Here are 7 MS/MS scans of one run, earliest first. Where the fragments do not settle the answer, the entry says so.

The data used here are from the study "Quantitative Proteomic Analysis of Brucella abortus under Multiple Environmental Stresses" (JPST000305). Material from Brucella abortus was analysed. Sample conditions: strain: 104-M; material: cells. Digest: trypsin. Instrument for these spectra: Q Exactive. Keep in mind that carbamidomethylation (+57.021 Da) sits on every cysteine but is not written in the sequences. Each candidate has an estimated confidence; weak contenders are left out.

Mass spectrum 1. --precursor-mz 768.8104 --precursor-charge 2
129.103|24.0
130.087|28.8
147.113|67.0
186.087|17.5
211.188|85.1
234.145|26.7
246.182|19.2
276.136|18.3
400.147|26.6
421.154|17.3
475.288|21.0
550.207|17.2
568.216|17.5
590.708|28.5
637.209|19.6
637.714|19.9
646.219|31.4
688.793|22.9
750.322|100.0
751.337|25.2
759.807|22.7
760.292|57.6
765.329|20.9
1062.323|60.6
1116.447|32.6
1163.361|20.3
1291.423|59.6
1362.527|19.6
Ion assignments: 147.113 = y1 | 246.182 = y2 | 475.288 = y4 | 1116.447 = y9 | 688.793 = y11^2 | 421.154 = b3 | 1062.323 = b8 | 1163.361 = b9 | 1291.423 = b10 | 129.103 = y1-18 | 130.087 = y1-17 | 759.807 = prec-18^2 | 760.292 = prec-17^2
Candidates: {"CPYCQSEDTQVK with a sodium ion in place of a proton (+21.982 Da); the site is not settled": "90%"}

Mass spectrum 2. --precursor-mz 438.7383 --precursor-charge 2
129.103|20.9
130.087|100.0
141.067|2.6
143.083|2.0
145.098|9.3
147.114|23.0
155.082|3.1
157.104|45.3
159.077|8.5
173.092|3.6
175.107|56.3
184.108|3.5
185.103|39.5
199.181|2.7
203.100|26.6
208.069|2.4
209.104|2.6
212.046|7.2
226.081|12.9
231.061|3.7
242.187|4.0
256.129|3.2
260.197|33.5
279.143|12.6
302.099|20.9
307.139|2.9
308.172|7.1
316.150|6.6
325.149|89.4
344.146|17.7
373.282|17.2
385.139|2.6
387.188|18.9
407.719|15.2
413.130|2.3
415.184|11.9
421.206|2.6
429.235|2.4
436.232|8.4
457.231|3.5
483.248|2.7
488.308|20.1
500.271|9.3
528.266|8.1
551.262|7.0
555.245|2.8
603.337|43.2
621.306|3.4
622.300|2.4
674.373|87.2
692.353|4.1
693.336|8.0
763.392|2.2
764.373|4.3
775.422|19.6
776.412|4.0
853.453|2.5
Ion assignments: 147.114 = y1 | 260.197 = y2 | 373.282 = y3 | 488.308 = y4 | 603.337 = y5 | 674.373 = y6 | 775.422 = y7 | 129.103 = y1-18 | 130.087 = y1-17 | 242.187 = y2-18 | 256.129 = b3-18 | 175.107 = a2 | 145.098 = int. TA-28 | 155.082 = int. TA-18 | 173.092 = int. TA | 231.061 = int. N[+0.9840]D | 302.099 = int. AN[+0.9840]D | 344.146 = int. N[+0.9840]DI | 415.184 = int. AN[+0.9840]DI | 457.231 = int. N[+0.9840]DIL
Candidates: {"TTAN[+0.9840]DILK": "99%"}

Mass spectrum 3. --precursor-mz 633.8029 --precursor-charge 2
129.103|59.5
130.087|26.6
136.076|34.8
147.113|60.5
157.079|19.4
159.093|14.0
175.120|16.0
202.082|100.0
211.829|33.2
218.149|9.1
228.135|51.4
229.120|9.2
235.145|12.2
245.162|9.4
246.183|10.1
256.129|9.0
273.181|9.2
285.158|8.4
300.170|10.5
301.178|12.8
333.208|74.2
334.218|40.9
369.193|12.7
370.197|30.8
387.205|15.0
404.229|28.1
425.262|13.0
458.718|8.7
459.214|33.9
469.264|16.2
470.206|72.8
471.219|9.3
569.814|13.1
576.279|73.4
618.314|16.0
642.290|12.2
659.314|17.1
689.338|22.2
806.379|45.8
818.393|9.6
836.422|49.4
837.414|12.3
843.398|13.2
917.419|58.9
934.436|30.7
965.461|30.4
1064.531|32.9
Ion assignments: 147.113 = y1 | 618.314 = y6 | 689.338 = y7 | 836.422 = y8 | 965.461 = y9 | 1064.531 = y10 | 202.082 = b2 | 129.103 = y1-18 | 130.087 = y1-17 | 818.393 = y8-18
Candidates: {"SNVEFAGEVADK via the M+1 peak": "90%"}

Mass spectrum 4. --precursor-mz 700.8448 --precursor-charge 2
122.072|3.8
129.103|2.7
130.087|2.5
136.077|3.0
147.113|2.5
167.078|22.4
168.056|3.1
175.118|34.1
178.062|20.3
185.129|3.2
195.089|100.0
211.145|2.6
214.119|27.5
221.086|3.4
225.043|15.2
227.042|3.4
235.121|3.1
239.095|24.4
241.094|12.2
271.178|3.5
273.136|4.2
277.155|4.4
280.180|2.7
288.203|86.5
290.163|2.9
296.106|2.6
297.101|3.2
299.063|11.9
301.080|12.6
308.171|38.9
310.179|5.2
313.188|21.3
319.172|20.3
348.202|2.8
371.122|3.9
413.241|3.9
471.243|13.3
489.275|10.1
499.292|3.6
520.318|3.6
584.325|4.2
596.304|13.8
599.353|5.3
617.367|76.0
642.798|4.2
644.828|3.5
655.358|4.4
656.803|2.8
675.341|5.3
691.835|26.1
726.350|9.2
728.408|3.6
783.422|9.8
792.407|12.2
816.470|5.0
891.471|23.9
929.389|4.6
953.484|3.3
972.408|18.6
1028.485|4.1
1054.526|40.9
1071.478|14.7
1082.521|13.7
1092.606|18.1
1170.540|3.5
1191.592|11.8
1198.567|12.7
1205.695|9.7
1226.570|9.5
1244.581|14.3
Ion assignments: 175.118 = y1 | 319.172 = y3 | 675.341 = y6 | 214.119 = b2 | 313.188 = b3 | 726.350 = b6 | 953.484 = b8 | 1082.521 = b9 | 1226.570 = b11 | 972.408 = y8-17 | 1071.478 = y9-17 | 1170.540 = y10-17 | 642.798 = y11-17^2 | 1054.526 = a9 | 691.835 = prec-18^2 | 136.077 = immonium Y
Candidates: {"VNVVYEINEGSR with a sodium ion in place of a proton (+21.982 Da); the site is not settled": "90%"}

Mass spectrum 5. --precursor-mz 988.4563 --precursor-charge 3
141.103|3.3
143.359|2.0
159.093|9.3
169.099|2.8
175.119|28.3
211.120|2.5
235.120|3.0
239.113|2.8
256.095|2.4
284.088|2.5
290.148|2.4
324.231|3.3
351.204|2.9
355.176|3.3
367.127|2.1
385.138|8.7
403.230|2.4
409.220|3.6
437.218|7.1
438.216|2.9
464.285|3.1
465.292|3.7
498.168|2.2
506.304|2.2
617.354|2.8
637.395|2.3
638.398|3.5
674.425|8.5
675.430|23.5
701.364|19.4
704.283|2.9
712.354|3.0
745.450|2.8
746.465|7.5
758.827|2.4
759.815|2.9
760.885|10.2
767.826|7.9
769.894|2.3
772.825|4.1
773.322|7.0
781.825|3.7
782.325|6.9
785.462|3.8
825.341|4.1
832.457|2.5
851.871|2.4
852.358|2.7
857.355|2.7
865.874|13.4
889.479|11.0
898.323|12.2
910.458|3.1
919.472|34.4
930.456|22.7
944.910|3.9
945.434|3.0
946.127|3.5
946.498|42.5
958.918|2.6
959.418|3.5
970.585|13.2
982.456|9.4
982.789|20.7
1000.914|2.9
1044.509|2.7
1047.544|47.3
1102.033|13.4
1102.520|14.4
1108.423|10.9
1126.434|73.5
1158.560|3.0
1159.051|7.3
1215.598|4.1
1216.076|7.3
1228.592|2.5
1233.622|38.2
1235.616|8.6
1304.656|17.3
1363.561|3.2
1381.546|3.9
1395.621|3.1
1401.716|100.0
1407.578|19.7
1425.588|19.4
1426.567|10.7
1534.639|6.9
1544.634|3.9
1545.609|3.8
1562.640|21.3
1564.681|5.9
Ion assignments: 175.119 = y1 | 290.148 = y2 | 403.230 = y3 | 617.354 = y5 | 832.457 = y7 | 889.479 = y8 | 946.498 = y9 | 1047.544 = y10 | 1233.622 = y11 | 1304.656 = y12 | 1401.716 = y13 | 701.364 = y13^2 | 769.894 = y14^2 | 919.472 = y17^2 | 1044.509 = y19^2 | 1102.033 = y20^2 | 1158.560 = y21^2 | 1215.598 = y22^2 | 1126.434 = b10 | 1425.588 = b13 | 1562.640 = b14 | 781.825 = b14^2 | 865.874 = b16^2 | 958.918 = b17^2 | 760.885 = y14-18^2 | 910.458 = y17-18^2 | 284.088 = b3-18 | 385.138 = b4-18 | 1108.423 = b10-18 | 1407.578 = b13-18 | 1544.634 = b14-18 | 1545.609 = b14-17 | 772.825 = b14-18^2 | 773.322 = b14-17^2 | 857.355 = b16-17^2 | 1000.914 = b18-17^2 | 982.456 = prec-18^3 | 982.789 = prec-17^3 | 141.103 = int. PA-28 | 169.099 = int. PA | 211.120 = int. TH-28 | 235.120 = int. HP | 239.113 = int. TH | 355.176 = int. PAW | 437.218 = int. PTTH | 159.093 = immonium W | 782.325 = b14^2+i | 959.418 = b17^2+i
Candidates: {"EGDTMNLDIDPTTHPAWTGGSQTLLDR and a sodium ion in place of a proton (+21.982 Da), position not fixed by the fragments": "90%"}

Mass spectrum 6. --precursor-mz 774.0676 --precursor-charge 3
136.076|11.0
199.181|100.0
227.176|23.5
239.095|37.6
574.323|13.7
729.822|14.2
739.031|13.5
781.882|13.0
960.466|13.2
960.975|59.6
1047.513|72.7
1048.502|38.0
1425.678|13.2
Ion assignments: 574.323 = y6 | 960.466 = y18^2 | 1047.513 = y20^2 | 227.176 = b2 | 1425.678 = b13 | 781.882 = b14^2 | 199.181 = a2
Candidates: {"LISSPVFSSEDQLHAIGAIADK plus a sodium ion in place of a proton (+21.982 Da), site not determined": "40%"}

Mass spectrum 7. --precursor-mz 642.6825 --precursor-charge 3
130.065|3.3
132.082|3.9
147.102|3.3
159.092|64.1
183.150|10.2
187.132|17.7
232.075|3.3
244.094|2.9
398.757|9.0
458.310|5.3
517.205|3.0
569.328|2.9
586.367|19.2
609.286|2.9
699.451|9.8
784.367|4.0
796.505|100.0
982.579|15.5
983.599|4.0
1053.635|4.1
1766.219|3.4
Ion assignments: 458.310 = y4 | 586.367 = y5 | 699.451 = y6 | 796.505 = y7 | 398.757 = y7^2 | 982.579 = y8 | 784.367 = b8-18 | 232.075 = int. CA | 244.094 = int. GDA | 159.092 = immonium W
Candidates: {"TICALGDAAAWPIQGLIR": "90%"}